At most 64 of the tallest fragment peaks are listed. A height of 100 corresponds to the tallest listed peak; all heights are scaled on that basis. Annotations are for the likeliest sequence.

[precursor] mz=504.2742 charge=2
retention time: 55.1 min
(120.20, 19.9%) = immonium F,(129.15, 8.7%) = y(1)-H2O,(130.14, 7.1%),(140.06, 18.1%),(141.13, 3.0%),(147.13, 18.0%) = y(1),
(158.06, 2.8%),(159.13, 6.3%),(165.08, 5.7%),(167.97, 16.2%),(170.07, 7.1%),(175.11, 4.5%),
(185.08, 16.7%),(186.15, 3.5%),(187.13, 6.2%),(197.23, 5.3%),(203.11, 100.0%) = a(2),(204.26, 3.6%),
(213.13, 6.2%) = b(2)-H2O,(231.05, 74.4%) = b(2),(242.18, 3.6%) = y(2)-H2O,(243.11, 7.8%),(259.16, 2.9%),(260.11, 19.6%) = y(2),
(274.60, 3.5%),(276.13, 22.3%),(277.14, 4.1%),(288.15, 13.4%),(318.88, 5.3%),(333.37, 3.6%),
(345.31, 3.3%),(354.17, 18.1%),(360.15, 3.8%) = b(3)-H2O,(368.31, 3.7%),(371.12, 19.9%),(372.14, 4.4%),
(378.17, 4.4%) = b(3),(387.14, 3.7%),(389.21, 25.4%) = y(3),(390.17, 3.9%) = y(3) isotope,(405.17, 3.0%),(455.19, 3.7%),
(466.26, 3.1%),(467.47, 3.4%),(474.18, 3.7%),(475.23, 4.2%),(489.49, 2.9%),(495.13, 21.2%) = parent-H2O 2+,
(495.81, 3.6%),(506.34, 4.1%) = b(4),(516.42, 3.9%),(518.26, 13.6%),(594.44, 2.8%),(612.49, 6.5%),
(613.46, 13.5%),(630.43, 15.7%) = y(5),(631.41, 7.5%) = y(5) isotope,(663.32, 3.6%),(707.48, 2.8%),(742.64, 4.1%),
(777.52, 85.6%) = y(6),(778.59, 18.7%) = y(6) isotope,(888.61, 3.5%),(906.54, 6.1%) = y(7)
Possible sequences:
1. TEFQIELK (99%)
Modifications: none
Calculated monoisotopic mass: 1006.5335 Da
Explained intensity: 60%
Bond coverage: 7 of 7
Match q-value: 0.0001
Stretches of unproven order: none

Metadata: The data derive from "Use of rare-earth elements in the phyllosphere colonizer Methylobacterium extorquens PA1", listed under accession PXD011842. The sample was sourced from Methylorubrum extorquens PA1. Sample conditions: strain: PA1; material: bacterial cells; setting: in planta (Arabidopsis thaliana phyllosphere). Proteolysis: trypsin. Instrument: Orbitrap Fusion; fragmentation: HCD. Fragment tolerance: 0.5 m/z.